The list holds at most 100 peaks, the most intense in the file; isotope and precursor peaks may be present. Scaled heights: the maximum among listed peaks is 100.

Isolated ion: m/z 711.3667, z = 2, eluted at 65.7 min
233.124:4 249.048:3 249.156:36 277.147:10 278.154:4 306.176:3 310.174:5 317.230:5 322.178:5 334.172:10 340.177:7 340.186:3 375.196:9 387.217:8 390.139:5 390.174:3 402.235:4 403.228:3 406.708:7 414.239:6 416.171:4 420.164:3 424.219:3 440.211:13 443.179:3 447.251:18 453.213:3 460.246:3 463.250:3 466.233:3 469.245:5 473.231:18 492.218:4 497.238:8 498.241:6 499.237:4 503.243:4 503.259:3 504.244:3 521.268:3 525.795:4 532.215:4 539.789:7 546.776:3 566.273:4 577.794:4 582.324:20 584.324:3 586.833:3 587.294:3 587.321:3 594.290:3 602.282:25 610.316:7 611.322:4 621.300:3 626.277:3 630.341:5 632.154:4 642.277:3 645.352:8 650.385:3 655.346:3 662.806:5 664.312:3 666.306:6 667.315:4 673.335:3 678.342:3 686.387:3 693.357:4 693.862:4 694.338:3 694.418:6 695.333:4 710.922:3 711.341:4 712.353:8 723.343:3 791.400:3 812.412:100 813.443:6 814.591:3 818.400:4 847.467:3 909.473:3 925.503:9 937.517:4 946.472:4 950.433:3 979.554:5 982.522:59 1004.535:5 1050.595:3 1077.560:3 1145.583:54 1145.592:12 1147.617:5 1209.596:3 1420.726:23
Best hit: YLYGLPIEYYK (confidence 99%)
Elemental formula: C72H100N12O18; Monoisotopic mass: 1420.7279 Da; Error: -6.3 ppm; Explained intensity: 48%; Backbone bonds with an ion: 7 of 10; Precursor neutral mass: 1420.719 Da
Fragment annotation:
- a2, 249.156
- b2, 277.147
- y2, 310.174
- int LYG, 334.172
- int PIE, 340.186
- y6++, 406.708
- b3, 440.211
- y7++, 463.250
- y3, 473.231
- b4, 497.238
- int PIEY, 503.243
- a5, 582.324
- y4, 602.282
- b5, 610.316
- b5 isotope, 611.322
- int PIEYY, 666.306
- int PIEYY isotope, 667.315
- y6, 812.412
- y7, 925.503
- y8, 982.522
- y9, 1145.592

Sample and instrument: Enzymatic digestion was performed using trypsin.